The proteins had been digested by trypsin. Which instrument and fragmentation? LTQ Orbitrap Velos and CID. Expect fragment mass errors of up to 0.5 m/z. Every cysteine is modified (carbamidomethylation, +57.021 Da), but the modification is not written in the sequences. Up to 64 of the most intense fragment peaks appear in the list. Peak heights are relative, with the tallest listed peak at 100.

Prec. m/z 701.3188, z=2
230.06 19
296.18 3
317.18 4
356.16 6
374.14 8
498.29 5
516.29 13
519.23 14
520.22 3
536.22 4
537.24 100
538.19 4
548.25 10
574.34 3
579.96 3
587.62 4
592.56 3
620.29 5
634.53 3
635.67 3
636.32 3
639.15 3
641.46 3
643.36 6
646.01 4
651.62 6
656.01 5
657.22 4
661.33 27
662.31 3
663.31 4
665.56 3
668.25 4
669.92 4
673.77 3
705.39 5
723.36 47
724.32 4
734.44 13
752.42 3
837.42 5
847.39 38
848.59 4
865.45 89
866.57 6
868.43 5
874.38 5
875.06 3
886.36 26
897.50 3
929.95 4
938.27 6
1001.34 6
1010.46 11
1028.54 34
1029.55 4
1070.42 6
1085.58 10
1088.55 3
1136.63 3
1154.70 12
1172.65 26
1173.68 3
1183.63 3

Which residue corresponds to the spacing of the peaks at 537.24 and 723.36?
The spacing comes out at 186.12. That corresponds to tryptophan (W), residue mass 186.08.

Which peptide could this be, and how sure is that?
ISLSDYWYGSPN (0.99)

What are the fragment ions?
ion	m/z
y(2)	230.06
y(3)	317.18
y(4)	374.14
y(5)	537.24
y(6)	723.36
y(7)	886.36
y(8)	1001.34
y(9)	1088.55
b(5)	516.29
b(7)	865.45
b(8)	1028.54
b(9)	1085.58
b(10)	1172.65
y(4)-H2O	356.16
y(5)-H2O	519.23
y(6)-H2O	705.39
y(7)-H2O	868.43
y(9)-H2O	1070.42
b(3)-H2O	296.18
b(5)-H2O	498.29
b(6)-H2O	661.33
b(7)-H2O	847.39
b(8)-H2O	1010.46
a(7)	837.42
y(5)+i	538.19
b(6)-H2O+i	662.31
y(6)+i	724.32
b(7)-H2O+i	848.59
b(7)+i	866.57
b(8)+i	1029.55
b(10)+i	1173.68

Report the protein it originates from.
Protein p102 (P102, Q601M0, Mesomycoplasma hyopneumoniae), residues 317 to 328 (other genes whose proteins hold it: 1).

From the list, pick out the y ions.
y2, y3, y4, y5, y6, y7, y8 and y9.

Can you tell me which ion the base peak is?
m/z 537.24 is labelled y(5), which refers to the last 5 residues (YGSPN), charge 1+.